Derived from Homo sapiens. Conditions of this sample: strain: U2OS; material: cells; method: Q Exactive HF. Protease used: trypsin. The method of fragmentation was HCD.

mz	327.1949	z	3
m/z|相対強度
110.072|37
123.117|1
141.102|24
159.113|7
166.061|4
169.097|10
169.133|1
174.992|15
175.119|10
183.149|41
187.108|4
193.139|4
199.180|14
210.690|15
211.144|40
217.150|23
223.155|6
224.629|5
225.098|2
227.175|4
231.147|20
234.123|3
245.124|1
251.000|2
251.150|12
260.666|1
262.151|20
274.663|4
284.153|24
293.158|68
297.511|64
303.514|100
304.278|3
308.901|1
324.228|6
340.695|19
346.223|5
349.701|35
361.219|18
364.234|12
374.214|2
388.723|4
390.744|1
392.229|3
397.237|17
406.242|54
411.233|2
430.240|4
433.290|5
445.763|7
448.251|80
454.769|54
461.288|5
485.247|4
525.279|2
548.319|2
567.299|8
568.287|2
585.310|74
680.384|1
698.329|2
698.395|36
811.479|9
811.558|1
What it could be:
1. APLLHSVSR 99%
Mods: none
Formula: C43H74N14O12
Theoretical neutral mass: 978.5611 Da
Species: Homo sapiens
Residues the ladder does not order: none
Fragment assignments: immonium H 110.07; a2 141.10; int(SV-CO) 159.11; b2 169.10; y1 175.12; int(PL-CO) 183.15; int(SV) 187.11; int(LL-CO) 199.18; int(PL) 211.14; int(LH-CO) 223.16; y4(2+) 224.63; int(HS) 225.10; int(LL) 227.18; y2-NH3 245.12; int(LH) 251.15; y2 262.15; y5-H2O(2+) 284.15; y5(2+) 293.16; y8(3+) 303.51; int(PLL) 324.23; y6-H2O(2+) 340.70; y6(2+) 349.70; y3 361.22; int(LLH) 364.23; y7-H2O(2+) 397.24; y7(2+) 406.24; y4-H2O 430.24; y8-H2O(2+) 445.76; y4 448.25; y8(2+) 454.77; int(PLLH) 461.29; int(PLLHS) 548.32; y5-H2O 567.30; y5-NH3 568.29; y5 585.31; y6-H2O 680.38; y6 698.40; y7 811.48